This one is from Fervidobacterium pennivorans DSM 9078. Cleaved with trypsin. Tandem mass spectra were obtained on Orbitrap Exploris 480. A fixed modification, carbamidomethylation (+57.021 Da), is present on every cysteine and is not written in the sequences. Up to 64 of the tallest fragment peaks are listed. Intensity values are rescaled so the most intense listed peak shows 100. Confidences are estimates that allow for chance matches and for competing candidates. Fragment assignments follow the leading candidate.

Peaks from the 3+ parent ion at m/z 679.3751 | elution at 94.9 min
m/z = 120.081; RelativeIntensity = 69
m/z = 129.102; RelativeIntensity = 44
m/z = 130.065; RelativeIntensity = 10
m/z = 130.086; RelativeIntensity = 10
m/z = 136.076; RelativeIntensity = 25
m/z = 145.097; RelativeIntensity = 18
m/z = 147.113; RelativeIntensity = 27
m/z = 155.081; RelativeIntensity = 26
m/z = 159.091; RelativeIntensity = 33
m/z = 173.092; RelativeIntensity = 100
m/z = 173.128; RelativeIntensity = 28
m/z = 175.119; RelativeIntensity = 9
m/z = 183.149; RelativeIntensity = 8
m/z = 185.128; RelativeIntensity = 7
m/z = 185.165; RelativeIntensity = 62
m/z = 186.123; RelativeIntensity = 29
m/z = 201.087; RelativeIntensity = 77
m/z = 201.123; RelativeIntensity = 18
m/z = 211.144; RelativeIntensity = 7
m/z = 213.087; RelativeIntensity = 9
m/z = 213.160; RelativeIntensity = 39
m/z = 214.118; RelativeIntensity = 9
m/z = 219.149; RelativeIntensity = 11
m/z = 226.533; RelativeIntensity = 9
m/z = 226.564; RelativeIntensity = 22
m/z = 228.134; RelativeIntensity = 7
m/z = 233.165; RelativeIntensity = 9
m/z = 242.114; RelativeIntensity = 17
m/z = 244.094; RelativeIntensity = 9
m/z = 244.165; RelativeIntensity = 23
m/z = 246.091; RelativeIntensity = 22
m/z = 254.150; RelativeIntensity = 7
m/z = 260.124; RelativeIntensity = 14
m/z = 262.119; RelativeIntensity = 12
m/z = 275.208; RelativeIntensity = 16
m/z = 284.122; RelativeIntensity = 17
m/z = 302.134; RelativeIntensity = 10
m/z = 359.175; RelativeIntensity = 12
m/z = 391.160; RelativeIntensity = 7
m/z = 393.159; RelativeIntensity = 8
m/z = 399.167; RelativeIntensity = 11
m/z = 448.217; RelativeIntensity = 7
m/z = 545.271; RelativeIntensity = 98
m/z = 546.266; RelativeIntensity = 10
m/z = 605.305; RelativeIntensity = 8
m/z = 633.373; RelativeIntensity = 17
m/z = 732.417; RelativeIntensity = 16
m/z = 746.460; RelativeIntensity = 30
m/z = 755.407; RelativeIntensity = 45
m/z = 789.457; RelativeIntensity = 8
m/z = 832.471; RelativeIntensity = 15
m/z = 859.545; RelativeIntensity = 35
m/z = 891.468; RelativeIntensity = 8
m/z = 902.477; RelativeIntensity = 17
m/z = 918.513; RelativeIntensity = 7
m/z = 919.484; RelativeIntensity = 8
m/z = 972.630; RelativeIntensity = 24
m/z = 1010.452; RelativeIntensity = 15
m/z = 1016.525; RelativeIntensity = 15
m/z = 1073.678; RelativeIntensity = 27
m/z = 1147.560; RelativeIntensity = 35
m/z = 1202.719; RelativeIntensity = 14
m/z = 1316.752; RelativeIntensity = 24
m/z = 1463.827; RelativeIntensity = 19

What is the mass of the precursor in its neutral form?
Neutral mass = 3 × (m/z − 1.00728) = 2035.103 Da.

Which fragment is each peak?
147.11: y1
275.21: y2
633.37: y5
746.46: y6
859.55: y7
972.63: y8
1073.68: y9
1202.72: y10
1316.75: y11
1463.83: y12
732.42: y12²⁺
832.47: y14²⁺
918.51: y16²⁺
201.09: b2
302.13: b3
129.10: y1-H2O
130.09: y1-NH3
284.12: b3-H2O
173.09: a2
242.11: internal TAS-H2O
260.12: internal TAS
359.18: internal LNM
391.16: internal FNE
120.08: imm(F)

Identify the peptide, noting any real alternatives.
1) AETASIFNETLLLNMIKK, 99%

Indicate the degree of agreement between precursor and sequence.
Calc. m/z 679.3747, error +0.5 ppm.

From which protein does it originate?
Oligoendopeptidase, pepF/M3 family (Ferpe_1906, H9UEL2), residues 405 to 422.

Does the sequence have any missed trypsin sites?
1, namely after K17.